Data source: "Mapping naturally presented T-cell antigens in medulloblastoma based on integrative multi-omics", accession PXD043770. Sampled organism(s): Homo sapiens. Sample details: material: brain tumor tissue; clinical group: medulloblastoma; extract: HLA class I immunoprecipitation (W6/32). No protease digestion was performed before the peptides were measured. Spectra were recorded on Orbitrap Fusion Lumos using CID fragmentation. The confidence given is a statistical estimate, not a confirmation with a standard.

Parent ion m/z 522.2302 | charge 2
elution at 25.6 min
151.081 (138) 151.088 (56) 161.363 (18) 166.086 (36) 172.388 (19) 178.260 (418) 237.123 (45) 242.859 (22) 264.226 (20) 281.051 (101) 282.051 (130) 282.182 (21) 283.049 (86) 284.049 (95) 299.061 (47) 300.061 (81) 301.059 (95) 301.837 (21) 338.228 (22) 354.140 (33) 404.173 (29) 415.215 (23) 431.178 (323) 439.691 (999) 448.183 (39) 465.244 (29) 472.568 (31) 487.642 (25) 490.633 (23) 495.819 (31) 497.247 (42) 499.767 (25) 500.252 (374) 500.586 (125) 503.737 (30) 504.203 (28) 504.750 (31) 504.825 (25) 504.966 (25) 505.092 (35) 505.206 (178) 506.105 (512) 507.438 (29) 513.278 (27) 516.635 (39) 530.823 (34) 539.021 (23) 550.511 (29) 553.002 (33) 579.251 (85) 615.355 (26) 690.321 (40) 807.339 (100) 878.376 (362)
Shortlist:
1) HESPQNNAF (confidence 0.99)
Modifications: none
Formula: C44H62N14O16
Calculated monoisotopic mass: 1042.4468 Da
Error: -0.9 ppm
Intensity explained: 39%
From protein: Protein FAM13C (FAM13C, Q8NE31)
Protein positions: 129-137
Explained peaks: 439.691 (b8++) | 878.376 (b8+) | 431.178 (b8-NH3++) | 807.339 (b7+) | 579.251 (b5+) | 237.123 (y2+) | 690.321 (y6+) | 448.183 (y4-NH3+) | 166.086 (y1+) | 354.140 (b3+) | 404.173 (b7++)